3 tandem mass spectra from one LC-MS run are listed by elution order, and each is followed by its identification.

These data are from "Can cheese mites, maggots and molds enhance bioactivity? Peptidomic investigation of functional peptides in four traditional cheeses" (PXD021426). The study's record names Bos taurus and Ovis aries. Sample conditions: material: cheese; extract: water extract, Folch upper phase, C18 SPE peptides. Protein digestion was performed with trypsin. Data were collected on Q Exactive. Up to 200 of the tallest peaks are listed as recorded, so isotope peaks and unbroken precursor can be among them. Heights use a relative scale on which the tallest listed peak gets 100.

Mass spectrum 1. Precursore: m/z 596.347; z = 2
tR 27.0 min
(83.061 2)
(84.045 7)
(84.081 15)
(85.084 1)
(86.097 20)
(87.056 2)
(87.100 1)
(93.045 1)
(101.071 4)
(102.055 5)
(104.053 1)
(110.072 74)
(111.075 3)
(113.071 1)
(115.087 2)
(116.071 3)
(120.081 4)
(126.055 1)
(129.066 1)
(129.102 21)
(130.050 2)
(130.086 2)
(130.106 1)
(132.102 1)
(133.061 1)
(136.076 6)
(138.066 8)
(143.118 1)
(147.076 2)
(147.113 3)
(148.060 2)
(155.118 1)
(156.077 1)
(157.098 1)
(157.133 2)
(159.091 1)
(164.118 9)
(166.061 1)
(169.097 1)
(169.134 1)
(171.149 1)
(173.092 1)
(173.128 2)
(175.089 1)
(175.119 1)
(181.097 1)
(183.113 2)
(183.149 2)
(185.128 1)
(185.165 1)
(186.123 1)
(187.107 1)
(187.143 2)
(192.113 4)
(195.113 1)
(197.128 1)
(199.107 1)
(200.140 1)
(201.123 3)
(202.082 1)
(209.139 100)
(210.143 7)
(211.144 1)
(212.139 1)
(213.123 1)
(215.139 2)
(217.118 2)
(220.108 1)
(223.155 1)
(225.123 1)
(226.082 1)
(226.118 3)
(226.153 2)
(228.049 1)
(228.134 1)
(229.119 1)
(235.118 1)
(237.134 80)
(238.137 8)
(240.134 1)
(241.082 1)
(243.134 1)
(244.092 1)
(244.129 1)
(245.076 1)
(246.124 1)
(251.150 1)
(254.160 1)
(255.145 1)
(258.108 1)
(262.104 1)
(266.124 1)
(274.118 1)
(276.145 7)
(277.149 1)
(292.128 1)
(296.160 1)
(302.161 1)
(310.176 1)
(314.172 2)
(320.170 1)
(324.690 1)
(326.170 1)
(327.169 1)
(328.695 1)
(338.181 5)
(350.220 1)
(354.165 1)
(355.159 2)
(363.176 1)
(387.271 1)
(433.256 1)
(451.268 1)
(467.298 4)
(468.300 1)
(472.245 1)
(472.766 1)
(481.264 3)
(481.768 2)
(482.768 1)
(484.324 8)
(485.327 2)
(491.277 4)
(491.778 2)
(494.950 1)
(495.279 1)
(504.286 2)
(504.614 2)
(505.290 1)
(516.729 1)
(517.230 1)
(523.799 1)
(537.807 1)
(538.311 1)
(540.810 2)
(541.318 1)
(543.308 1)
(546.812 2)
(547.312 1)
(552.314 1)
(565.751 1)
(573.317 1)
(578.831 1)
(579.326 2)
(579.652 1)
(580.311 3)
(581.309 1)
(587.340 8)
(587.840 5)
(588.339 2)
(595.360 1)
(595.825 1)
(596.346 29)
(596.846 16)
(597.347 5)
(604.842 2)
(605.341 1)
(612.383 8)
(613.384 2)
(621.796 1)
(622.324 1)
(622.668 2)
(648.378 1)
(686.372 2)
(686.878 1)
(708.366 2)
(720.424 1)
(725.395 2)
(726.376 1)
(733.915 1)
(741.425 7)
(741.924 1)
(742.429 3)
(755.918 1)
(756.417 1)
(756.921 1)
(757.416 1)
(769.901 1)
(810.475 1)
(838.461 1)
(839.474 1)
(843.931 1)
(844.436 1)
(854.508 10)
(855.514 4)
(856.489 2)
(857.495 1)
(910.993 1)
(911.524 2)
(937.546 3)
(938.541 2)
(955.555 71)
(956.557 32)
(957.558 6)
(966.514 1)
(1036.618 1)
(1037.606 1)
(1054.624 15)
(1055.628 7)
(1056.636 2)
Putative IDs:
1. HVTLEQPRIV (99%)
Mods: none | Calculated monoisotopic mass: 1190.6772 Da | Backbone bonds with an ion: 9 of 9
Ion assignments: 84.05 = immonium E-H2O, 86.10 = immonium L/I, 87.10 = immonium L/I iso1, 101.07 = immonium Q, 102.06 = immonium E, 110.07 = immonium H, 111.08 = immonium H iso1, 173.13 = int. VT-CO, 183.11 = int. VT-H2O, 187.14 = int. TL-CO, 197.13 = int. TL-H2O, 201.12 = int. VT, 209.14 = a2+, 210.14 = a2+ iso1, 211.14 = a2+ iso2, 215.14 = int. TL, 225.12 = int. LE-H2O, 226.12 = int. QP, 237.13 = b2+, 238.14 = b2+ iso1, 243.13 = int. LE, 254.16 = int. PR, 258.11 = int. EQ, 320.17 = b3-H2O+, 338.18 = b3+, 355.16 = int. EQP, 387.27 = y3+, 433.26 = b4-H2O+, 451.27 = b4+, 467.30 = y4-NH3+, 468.30 = y4-NH3+ iso1, 481.26 = b8++, 481.77 = b8++ iso1, 484.32 = y4+, 485.33 = y4+ iso1, 537.81 = b9++, 538.31 = b9++ iso1, 552.31 = a5+, 580.31 = b5+, 587.34 = precursor-H2O++, 587.84 = precursor-H2O++ iso1, 588.34 = precursor-H2O++ iso2, 596.35 = precursor++, 596.85 = precursor++ iso1, 597.35 = precursor++ iso2, 612.38 = y5+, 613.38 = y5+ iso1, 708.37 = b6+, 741.43 = y6+, 742.43 = y6+ iso1, 854.51 = y7+, 855.51 = y7+ iso1, 937.55 = y8-H2O+, 938.54 = y8-H2O+ iso1, 955.56 = y8+, 956.56 = y8+ iso1, 957.56 = y8+ iso2, 1036.62 = y9-H2O+, 1037.61 = y9-NH3+, 1054.62 = y9+, 1055.63 = y9+ iso1, 1056.64 = y9+ iso2

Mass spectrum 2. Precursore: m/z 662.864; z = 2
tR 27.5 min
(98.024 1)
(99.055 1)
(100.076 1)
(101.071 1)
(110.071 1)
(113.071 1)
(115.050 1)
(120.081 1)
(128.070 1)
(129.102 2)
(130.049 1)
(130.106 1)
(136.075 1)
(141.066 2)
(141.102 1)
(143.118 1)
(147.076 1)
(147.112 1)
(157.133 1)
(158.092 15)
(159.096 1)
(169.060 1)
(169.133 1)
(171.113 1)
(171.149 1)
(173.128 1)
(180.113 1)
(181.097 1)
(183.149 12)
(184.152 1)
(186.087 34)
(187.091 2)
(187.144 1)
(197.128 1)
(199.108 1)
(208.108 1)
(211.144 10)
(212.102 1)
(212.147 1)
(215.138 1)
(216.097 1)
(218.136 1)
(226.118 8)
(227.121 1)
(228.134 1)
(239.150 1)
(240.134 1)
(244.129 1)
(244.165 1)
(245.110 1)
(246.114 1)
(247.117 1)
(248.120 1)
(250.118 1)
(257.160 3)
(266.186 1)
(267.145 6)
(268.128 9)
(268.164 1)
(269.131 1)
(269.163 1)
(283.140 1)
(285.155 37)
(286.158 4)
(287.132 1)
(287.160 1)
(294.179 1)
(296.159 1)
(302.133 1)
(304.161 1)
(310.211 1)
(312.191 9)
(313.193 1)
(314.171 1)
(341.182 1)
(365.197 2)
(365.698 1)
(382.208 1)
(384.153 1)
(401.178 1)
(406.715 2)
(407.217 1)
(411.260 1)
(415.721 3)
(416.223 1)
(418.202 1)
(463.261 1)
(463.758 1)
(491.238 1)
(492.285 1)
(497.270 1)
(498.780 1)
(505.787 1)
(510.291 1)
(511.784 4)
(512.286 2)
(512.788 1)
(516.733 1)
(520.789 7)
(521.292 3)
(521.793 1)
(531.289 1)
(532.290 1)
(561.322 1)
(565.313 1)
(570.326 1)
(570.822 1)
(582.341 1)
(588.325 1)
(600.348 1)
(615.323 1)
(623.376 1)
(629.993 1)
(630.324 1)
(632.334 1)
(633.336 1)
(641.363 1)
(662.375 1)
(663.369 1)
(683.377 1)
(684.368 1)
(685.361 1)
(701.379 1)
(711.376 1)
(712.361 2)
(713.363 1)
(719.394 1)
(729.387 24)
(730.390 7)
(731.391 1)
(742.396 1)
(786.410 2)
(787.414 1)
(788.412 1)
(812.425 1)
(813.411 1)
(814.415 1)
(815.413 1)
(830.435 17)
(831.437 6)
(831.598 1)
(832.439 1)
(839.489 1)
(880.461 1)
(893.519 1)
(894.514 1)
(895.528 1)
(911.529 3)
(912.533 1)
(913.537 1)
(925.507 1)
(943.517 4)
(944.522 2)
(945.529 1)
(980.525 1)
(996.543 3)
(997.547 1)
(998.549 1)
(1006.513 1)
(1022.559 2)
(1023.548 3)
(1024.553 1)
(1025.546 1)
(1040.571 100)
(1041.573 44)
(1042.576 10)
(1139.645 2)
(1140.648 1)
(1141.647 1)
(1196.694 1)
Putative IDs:
1. NAVPITPTLNRE (99%)
Mods: none | Calculated monoisotopic mass: 1323.7147 Da | Backbone bonds with an ion: 9 of 11
Ion assignments: 130.05 = y1-H2O+, 143.12 = int. AV-CO, 158.09 = a2+, 159.10 = a2+ iso1, 169.06 = b2-NH3+, 169.13 = int. VP-CO, 171.11 = int. AV, 181.10 = int. TP-H2O, 183.15 = int. PI-CO, 184.15 = int. PI-CO iso1, 186.09 = b2+, 187.09 = b2+ iso1, 187.14 = int. IT-CO, 197.13 = int. VP, 199.11 = int. TP, 211.14 = int. PI, 212.15 = int. PI iso1, 215.14 = int. IT, 228.13 = int. LN, 257.16 = a3+, 267.15 = b3-H2O+, 268.13 = b3-NH3+, 268.16 = int. AVP, 269.13 = b3-NH3+ iso1, 285.16 = b3+, 286.16 = b3+ iso1, 287.13 = y2-NH3+, 287.16 = b3+ iso2, 294.18 = int. PIT-H2O, 304.16 = y2+, 310.21 = int. VPI, 312.19 = int. PIT, 313.19 = int. PIT iso1, 365.20 = y6++, 365.70 = y6++ iso1, 382.21 = b4+, 401.18 = y3-NH3+, 406.72 = y7-H2O++, 407.22 = y7-H2O++ iso1, 411.26 = int. VPIT, 415.72 = y7++, 416.22 = y7++ iso1, 418.20 = y3+, 463.26 = y8-H2O++, 463.76 = y8-H2O++ iso1, 510.29 = int. PITPT, 511.78 = y9-H2O++, 512.29 = y9-H2O++ iso1, 512.79 = y9-H2O++ iso2, 520.79 = y9++, 521.29 = y9++ iso1, 521.79 = y9++ iso2, 531.29 = y4+, 532.29 = y4+ iso1, 561.32 = y10-H2O++, 570.33 = y10++, 570.82 = y10++ iso1, 623.38 = int. PITPTL, 632.33 = y5+, 633.34 = y5+ iso1, 711.38 = y6-H2O+, 712.36 = y6-NH3+, 713.36 = y6-NH3+ iso1, 729.39 = y6+, 730.39 = y6+ iso1, 731.39 = y6+ iso2, 812.43 = y7-H2O+, 813.41 = y7-NH3+, 814.42 = y7-NH3+ iso1, 815.41 = y7-NH3+ iso2, 830.44 = y7+, 831.44 = y7+ iso1, 832.44 = y7+ iso2, 925.51 = y8-H2O+, 943.52 = y8+, 944.52 = y8+ iso1, 945.53 = y8+ iso2, 1022.56 = y9-H2O+, 1023.55 = y9-NH3+, 1024.55 = y9-NH3+ iso1, 1040.57 = y9+, 1041.57 = y9+ iso1, 1042.58 = y9+ iso2, 1139.65 = y10+, 1140.65 = y10+ iso1, 1141.65 = y10+ iso2

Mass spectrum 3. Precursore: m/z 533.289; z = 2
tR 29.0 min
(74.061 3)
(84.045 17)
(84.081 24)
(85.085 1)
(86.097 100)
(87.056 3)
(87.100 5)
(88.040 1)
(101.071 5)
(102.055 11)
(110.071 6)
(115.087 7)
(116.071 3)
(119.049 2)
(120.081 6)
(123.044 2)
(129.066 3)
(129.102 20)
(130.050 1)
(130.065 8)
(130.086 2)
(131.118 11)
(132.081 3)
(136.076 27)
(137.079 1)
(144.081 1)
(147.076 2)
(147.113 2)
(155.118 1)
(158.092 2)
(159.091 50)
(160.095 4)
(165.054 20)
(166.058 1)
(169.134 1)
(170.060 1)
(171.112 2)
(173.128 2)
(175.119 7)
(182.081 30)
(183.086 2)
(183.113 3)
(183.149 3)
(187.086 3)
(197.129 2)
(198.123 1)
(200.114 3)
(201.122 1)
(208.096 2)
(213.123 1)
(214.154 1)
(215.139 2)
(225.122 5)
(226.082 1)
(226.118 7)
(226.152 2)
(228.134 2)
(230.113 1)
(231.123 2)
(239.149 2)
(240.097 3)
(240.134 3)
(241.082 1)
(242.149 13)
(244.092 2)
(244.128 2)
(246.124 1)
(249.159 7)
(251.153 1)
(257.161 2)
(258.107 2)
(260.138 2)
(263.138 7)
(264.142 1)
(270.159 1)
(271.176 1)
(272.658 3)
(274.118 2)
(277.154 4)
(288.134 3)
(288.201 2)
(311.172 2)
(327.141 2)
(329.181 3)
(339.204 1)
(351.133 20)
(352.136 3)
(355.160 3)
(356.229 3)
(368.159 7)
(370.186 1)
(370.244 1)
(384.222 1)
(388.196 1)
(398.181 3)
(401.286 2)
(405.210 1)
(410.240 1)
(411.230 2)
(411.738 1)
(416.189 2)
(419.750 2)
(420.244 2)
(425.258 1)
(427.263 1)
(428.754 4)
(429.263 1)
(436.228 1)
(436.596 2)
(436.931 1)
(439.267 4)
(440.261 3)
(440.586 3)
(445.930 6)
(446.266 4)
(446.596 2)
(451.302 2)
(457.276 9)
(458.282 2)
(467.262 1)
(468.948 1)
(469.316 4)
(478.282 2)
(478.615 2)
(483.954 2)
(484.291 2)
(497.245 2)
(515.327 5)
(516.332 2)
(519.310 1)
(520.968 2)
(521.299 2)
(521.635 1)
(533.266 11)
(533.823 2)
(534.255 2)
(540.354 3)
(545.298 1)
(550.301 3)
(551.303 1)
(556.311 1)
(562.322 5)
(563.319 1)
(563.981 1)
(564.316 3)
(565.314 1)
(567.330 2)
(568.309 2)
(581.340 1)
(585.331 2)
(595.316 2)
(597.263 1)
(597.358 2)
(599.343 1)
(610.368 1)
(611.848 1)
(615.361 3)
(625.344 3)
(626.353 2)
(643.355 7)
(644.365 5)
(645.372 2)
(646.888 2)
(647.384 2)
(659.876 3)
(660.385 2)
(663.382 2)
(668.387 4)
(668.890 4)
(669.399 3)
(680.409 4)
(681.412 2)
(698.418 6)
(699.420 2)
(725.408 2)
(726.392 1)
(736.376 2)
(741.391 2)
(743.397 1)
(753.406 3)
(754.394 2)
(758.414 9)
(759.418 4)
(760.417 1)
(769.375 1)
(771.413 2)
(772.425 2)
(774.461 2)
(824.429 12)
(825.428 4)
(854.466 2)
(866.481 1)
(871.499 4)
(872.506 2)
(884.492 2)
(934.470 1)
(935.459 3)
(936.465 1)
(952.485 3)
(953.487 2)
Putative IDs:
1. IQKVAGTWY (99%)
Mods: none | Calculated monoisotopic mass: 1064.5655 Da | Backbone bonds with an ion: 7 of 8
Ion assignments: 74.06 = immonium T, 84.05 = immonium Q-NH3, 84.08 = immonium K-NH3, 85.09 = immonium K-NH3 iso1, 86.10 = immonium L/I, 87.10 = immonium L/I iso1, 101.07 = immonium Q, 129.07 = int. AG, 136.08 = immonium Y, 137.08 = immonium Y iso1, 159.09 = immonium W, 160.10 = immonium W iso1, 171.11 = int. VA, 182.08 = y1+, 183.09 = y1+ iso1, 214.15 = a2+, 225.12 = b2-NH3+, 226.15 = b4-H2O++, 228.13 = int. VAG, 230.11 = int. AGT, 242.15 = b2+, 257.16 = int. QK, 260.14 = int. TW-CO, 288.13 = int. TW, 329.18 = int. VAGT, 356.23 = int. QKV, 368.16 = y2+, 370.24 = b3+, 416.19 = int. AGTW, 427.26 = int. QKVA, 451.30 = b4-H2O+, 469.32 = b4+, 540.35 = b5+, 597.26 = y5+, 680.41 = b7-H2O+, 681.41 = b7-H2O+ iso1, 698.42 = b7+, 699.42 = b7+ iso1, 824.43 = y7+, 825.43 = y7+ iso1, 866.48 = b8-H2O+, 884.49 = b8+, 934.47 = y8-H2O+, 935.46 = y8-NH3+, 936.47 = y8-NH3+ iso1, 952.49 = y8+, 953.49 = y8+ iso1